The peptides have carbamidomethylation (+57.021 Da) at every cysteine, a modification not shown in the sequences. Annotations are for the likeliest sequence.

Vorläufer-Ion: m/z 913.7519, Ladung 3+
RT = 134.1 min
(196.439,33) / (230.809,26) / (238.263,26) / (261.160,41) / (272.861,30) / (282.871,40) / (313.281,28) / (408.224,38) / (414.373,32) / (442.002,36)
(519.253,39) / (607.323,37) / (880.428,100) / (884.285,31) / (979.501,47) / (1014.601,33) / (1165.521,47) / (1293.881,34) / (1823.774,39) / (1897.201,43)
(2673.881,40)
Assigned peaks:
408.224	y3 +FNK
607.323	y5 +AQ
880.428	y7 +SW
979.501	y8 +V
261.160	b2 +IF
519.253	y4-NH3
Matches:
1. IFDKPDFADDYSNTMVSWAQFNK, probability 0.60

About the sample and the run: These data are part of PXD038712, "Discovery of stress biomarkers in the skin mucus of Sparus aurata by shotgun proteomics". The biological source of the sample is Sparus aurata. Sample details: material: skin mucus; treatment: hypoxia. Digestion protease: trypsin. The mass spectrometer used for acquisition was Q Exactive.